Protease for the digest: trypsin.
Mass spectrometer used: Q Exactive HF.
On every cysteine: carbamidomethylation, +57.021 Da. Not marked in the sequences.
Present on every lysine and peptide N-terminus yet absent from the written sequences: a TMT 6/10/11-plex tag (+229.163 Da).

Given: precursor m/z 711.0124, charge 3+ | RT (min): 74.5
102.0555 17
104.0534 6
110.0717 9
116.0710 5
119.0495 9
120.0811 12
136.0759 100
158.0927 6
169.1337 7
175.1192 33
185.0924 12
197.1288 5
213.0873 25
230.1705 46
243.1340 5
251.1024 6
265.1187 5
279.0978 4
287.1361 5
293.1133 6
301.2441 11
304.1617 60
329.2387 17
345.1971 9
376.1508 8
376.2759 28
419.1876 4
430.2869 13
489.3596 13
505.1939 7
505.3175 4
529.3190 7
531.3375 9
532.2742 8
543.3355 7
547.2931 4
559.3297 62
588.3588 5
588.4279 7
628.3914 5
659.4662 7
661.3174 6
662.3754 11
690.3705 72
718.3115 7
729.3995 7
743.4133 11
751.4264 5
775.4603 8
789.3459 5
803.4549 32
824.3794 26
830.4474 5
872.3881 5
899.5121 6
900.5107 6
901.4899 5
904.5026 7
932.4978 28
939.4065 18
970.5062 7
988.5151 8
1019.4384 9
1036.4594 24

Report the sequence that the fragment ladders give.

The precursor is at m/z 711.0124, its charge is 3+, and its neutral mass is 2130.015 Da.

Here is the y series, read from the C-terminus and starting from water plus a proton (19.018):
y1 175.1192: +156.1014 = R
y2 304.1617: +129.0425 = E
y3 419.1876: +115.0259 = D
y4 532.2742: +113.0866 = L/I
y5 661.3174: +129.0432 = E
y6 824.3794: +163.0620 = Y
y7 939.4065: +115.0271 = D
y8 1036.4594: +97.0529 = P
Subtracting the last y ion from MH+: 1094.56 = an open gap

The b ladder begins at 1.007 (a proton) and is read from the N-terminus:
b1 329.2387: +328.2314 = V with the terminal +229.16
b2 430.2869: +101.0482 = T
b3 559.3297: +129.0428 = E
b4 690.3705: +131.0408 = M
b5 803.4549: +113.0844 = L/I
b6 932.4978: +129.0429 = E

b 932.4978 plus y 1036.4594 differs from the neutral mass plus two protons by 163.07 = Y

Peptide: VTEMLEYPDYELDER | calculated mass: 2130.003 Da. Note that the steps do not separate L from I.

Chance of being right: 99%
Assigned peaks: 175.1192 -> y1, 304.1617 -> y2, 419.1876 -> y3, 532.2742 -> y4, 661.3174 -> y5, 824.3794 -> y6, 939.4065 -> y7, 1036.4594 -> y8, 329.2387 -> b1, 430.2869 -> b2, 559.3297 -> b3, 690.3705 -> b4, 803.4549 -> b5, 932.4978 -> b6, 158.0927 -> y1-NH3, 287.1361 -> y2-NH3, 1019.4384 -> y8-NH3, 301.2441 -> a1, 531.3375 -> a3, 662.3754 -> a4, 775.4603 -> a5, 904.5026 -> a6, 185.0924 -> int PD-CO, 213.0873 -> int PD, 243.1340 -> int LE, 251.1024 -> int DY-CO, 265.1187 -> int EY-CO, 279.0978 -> int DY, 293.1133 -> int EY, 376.1508 -> int YPD, 505.1939 -> int EYPD, 102.0555 -> E immonium, 104.0534 -> M immonium, 136.0759 -> Y immonium, 230.1705 -> tag ion